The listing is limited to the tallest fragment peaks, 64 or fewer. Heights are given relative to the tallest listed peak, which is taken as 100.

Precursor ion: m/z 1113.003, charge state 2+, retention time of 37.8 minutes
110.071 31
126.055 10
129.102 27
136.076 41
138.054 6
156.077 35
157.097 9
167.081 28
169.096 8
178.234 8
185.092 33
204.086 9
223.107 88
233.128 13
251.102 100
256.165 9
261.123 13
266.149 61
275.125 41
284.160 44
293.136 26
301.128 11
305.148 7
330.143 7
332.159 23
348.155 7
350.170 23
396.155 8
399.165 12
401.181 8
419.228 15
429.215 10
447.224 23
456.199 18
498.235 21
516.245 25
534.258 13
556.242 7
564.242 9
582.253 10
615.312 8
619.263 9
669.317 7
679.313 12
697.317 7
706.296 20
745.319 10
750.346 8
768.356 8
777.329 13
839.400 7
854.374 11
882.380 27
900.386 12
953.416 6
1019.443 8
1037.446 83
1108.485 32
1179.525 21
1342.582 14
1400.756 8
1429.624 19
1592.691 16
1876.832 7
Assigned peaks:
110.071,imm H
136.076,imm Y
156.077,y1
157.097,int(PS-CO)
167.081,int(PS-H2O)
169.096,int(AP)
185.092,int(PS)
223.107,a2
233.128,int(PY-CO)
251.102,b2
261.123,int(PY)
266.149,int(VPS-H2O)
275.125,y2-H2O
284.160,int(VPS)
293.136,y2
301.128,int(YH)
332.159,b3-H2O
350.170,b3
419.228,a4
429.215,b4-H2O
447.224,b4
456.199,y3
516.245,b5-H2O
534.258,b5
582.253,int(PYASY)
615.312,b6-H2O
619.263,y4
697.317,int(PSVYSY)
706.296,y5
745.319,int(PYASYY)
777.329,y6
1019.443,y8-H2O
1037.446,y8
1108.485,y9
1179.525,y10
1342.582,y11
1429.624,y12
1592.691,y13
Likeliest peptide: SYVPSVYSYAAPYASYYHH, 0.99
Mods: none; Elemental formula: C107H137N23O30; Protein match: Cuticle protein 12.5-like (LOC103511709, A0A1S3D5E8); Location: 137-155; Species: Diaphorina citri; Measured neutral mass: 2223.991 Da; Order not fixed by the main ion series: S1-Y2, P12-Y13

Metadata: Source species: Diaphorina citri. No protease was used to prepare these peptides. MS/MS acquired on Orbitrap Fusion Lumos.